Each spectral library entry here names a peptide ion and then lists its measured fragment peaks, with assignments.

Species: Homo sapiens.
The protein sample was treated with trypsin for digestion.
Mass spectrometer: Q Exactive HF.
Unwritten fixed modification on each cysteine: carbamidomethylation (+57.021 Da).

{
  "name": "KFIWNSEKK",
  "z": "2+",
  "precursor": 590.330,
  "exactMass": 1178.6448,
  "mass": [101.1079, 110.0715, 120.0807, 129.1024, 130.0864, 136.0755, 147.1127, 198.3370, 202.0814, 209.1063, 231.1478, 240.1332, 275.2065, 276.1712, 331.1396, 335.7270, 389.2524, 395.8289, 404.2458, 487.9487, 491.2819, 605.3223, 791.3989, 904.4810, 1051.5479],
  "RelativeIntensity": [375, 1191, 319, 9999, 1313, 354, 1413, 327, 339, 401, 371, 764, 739, 314, 410, 294, 371, 312, 344, 329, 537, 691, 2081, 1339, 1703],
  "label": ["a1", "", "Imm-F", "y1-H2O", "y1-NH3", "", "y1", "", "int. NS", "", "", "", "y2", "b2", "", "", "b3", "", "y3", "", "y4", "y5", "y6", "y7", "y8"]
}
Estimated probability: 0.99

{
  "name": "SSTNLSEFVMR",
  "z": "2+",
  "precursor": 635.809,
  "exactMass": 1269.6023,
  "mass": [103.0822, 110.0719, 120.0812, 129.0659, 129.1026, 135.5949, 136.0760, 147.0765, 157.0605, 171.1136, 175.0711, 175.1193, 180.5646, 183.1124, 198.0875, 200.1393, 216.0982, 228.1346, 233.1638, 240.0978, 258.1083, 289.1321, 294.1812, 300.2357, 306.1614, 311.1724, 318.1816, 341.2208, 344.8175, 345.1389, 354.1428, 364.1466, 370.9347, 405.2305, 458.2273, 503.2415, 510.3050, 527.3321, 552.2982, 598.3659, 681.3430, 726.4224, 751.3392, 768.3724, 783.4495, 881.4526, 930.5184, 978.4713, 995.5000, 1043.5951, 1096.5378],
  "RelativeIntensity": [356, 548, 1472, 1183, 1306, 267, 515, 475, 330, 339, 1355, 3576, 323, 745, 594, 668, 1428, 5956, 520, 646, 1543, 580, 416, 305, 659, 397, 402, 361, 293, 356, 367, 476, 281, 542, 417, 554, 651, 3125, 2536, 1577, 2529, 1350, 312, 9999, 6952, 2863, 7431, 331, 2993, 2079, 1385],
  "label": ["", "", "Imm-F", "", "", "", "", "a2", "b2-H2O", "", "b2", "y1", "", "", "int. TN-H2O", "", "int. TN", "", "", "", "b3-H2O", "y2-NH3", "", "", "y2", "", "", "", "", "", "", "", "", "y3", "", "b5", "", "", "y4", "", "y5", "", "y6-NH3", "y6", "", "y7", "", "y8-NH3", "y8", "", "y9"]
}
Estimated probability: 0.99

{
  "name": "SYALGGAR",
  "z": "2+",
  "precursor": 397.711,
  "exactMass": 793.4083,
  "mass": [102.0558, 110.0718, 112.0876, 120.0812, 125.1078, 126.0913, 127.0869, 129.1022, 130.0866, 136.0759, 147.1127, 157.1337, 158.0925, 175.1190, 178.0867, 195.1863, 209.1297, 211.1456, 217.1338, 223.1077, 223.1803, 223.3920, 229.1292, 232.1410, 251.1027, 251.1503, 251.1756, 306.0212, 322.1398, 325.1606, 343.1685, 360.2001, 361.1989, 388.7196, 456.2564, 473.2841, 498.2524, 503.2987, 506.3050, 527.2960, 538.6107, 544.3207, 544.4102, 628.3019, 666.3411, 756.3369, 757.3410, 827.6310],
  "RelativeIntensity": [299, 1970, 226, 2102, 1039, 804, 333, 2661, 281, 1905, 249, 330, 248, 2597, 708, 465, 317, 213, 1063, 9999, 1080, 217, 271, 225, 2527, 220, 1339, 398, 1135, 231, 721, 2470, 820, 482, 220, 2185, 250, 197, 272, 267, 216, 5795, 370, 269, 410, 224, 868, 214],
  "label": ["", "", "Imm-R-NH3", "", "", "", "", "", "", "Imm-Y", "", "", "y1-NH3", "y1", "", "", "", "", "", "a2", "", "", "y2-NH3", "", "b2", "", "", "", "b3", "", "y4-NH3", "y4", "", "", "y5-NH3", "y5", "", "", "", "y6-NH3", "", "y6", "", "", "", "", "", ""]
}
Estimated probability: 0.99

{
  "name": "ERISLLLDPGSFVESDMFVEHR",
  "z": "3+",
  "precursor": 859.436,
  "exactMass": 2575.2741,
  "mass": [104.1181, 116.0696, 120.0813, 138.7255, 145.7398, 155.0812, 156.1279, 175.1189, 187.1444, 207.8648, 208.9398, 224.1028, 226.1155, 229.1168, 242.1119, 276.0672, 305.9773, 312.1783, 441.2200, 488.2491, 527.6116, 540.2871, 566.2411, 575.2592, 599.3553, 687.3601, 712.4337, 722.3845, 818.3949, 819.3862, 825.5157, 826.5076, 933.4100, 940.5479, 941.5392, 1020.4617, 1149.4943, 1163.6230, 1181.6473, 1248.5576, 1395.6530, 1602.5731, 2337.4512],
  "RelativeIntensity": [552, 473, 5922, 488, 544, 1048, 580, 3174, 759, 573, 483, 1197, 469, 601, 854, 577, 2132, 2854, 2285, 665, 521, 682, 810, 704, 1100, 1114, 2417, 601, 2035, 812, 2873, 777, 2153, 9999, 2990, 4272, 5180, 2115, 1028, 2209, 704, 619, 803],
  "label": ["", "", "Imm-F", "", "", "int. PG", "", "y1", "", "", "", "int. PGS-H2O", "", "int. LD", "int. PGS", "", "", "y2", "y3", "int. PGSFV", "", "y4", "y9-H2O²⁺", "y9²⁺", "b5", "y5", "b6", "", "y6", "", "b7", "", "y7", "b8", "", "y8", "y9", "b11-H2O", "b11", "y10", "y11", "", ""]
}
Estimated probability: 0.99

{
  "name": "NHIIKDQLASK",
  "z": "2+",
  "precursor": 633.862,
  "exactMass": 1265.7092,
  "mass": [109.1673, 110.0713, 110.5094, 128.4333, 129.1025, 130.0862, 134.6463, 147.1133, 159.0779, 166.0600, 175.1197, 209.4962, 210.0264, 212.0210, 216.1357, 218.9700, 224.1136, 234.1456, 235.0832, 252.1088, 256.0930, 305.1779, 347.1860, 348.1630, 363.2003, 365.1931, 388.1389, 389.1259, 532.2432, 615.3093, 625.3480, 625.8388, 628.0201, 661.3521, 789.4454, 902.5313, 1015.6078, 1194.5013],
  "RelativeIntensity": [420, 1017, 499, 471, 4525, 563, 523, 1998, 501, 709, 860, 556, 687, 573, 591, 513, 937, 2205, 4149, 9999, 2244, 590, 737, 667, 2430, 4607, 593, 617, 650, 3258, 959, 705, 542, 569, 879, 4297, 2591, 617],
  "label": ["", "Imm-H", "", "", "y1-H2O", "y1-NH3", "", "y1", "int. AS", "", "", "", "", "", "y2-H2O", "", "a2", "y2", "b2-NH3", "b2", "", "", "b3-H2O", "b3-NH3", "", "b3", "", "", "", "", "precursor-NH3²⁺", "", "", "y6", "y7", "y8", "y9", ""]
}
Estimated probability: 0.99